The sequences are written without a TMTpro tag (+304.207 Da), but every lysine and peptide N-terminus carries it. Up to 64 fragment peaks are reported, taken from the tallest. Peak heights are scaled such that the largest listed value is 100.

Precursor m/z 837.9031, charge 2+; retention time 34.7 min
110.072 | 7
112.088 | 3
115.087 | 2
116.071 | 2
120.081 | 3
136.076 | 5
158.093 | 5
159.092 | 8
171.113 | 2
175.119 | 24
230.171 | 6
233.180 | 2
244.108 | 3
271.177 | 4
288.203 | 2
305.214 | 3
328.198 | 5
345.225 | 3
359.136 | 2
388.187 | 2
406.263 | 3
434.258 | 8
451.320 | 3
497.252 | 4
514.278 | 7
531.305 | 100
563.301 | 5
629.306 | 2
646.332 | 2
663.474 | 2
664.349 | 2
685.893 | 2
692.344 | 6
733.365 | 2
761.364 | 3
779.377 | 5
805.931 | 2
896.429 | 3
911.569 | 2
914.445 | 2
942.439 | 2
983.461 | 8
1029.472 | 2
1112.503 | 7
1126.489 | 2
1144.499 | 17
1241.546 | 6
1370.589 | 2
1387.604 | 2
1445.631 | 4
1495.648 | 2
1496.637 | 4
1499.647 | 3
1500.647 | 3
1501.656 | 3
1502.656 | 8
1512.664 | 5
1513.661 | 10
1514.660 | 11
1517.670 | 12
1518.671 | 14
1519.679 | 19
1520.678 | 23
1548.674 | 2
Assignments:
mz,ion
175.12,y1+
288.20,y2+
345.23,y3+
531.31,y4+
646.33,y5+
733.37,y6+
896.43,y7+
983.46,y8+
1112.50,y9+
1241.55,y10+
434.26,b1+
563.30,b2+
692.34,b3+
779.38,b4+
942.44,b5+
1029.47,b6+
1144.50,b7+
1387.60,b9+
158.09,y1-NH3+
271.18,y2-NH3+
328.20,y3-NH3+
514.28,y4-NH3+
629.31,y5-NH3+
761.36,b4-H2O+
1126.49,b7-H2O+
406.26,a1+
664.35,a3+
914.45,a5+
171.11,int(GL)
244.11,int(WG)
359.14,int(DWG)
112.09,R-NH3 immonium
136.08,Y immonium
159.09,W immonium
305.21,tag ion
Proposed peptide: EEESYSDWGLR
Conf.: secure, 99%
Calculated mass: 1673.7858 Da; Precursor error: +3.5 ppm; Intensity explained: 62%; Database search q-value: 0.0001; Measured neutral mass: 1673.792 Da; Order not fixed by the main ion series: none

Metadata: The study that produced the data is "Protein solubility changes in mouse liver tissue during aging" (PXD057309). Origin (species): Mus musculus. Sample details: run type: fraction series; material: liver; fraction: 15. The digestion used trypsin. Fragmentation was carried out by HCD, with Orbitrap Exploris 480 as the instrument.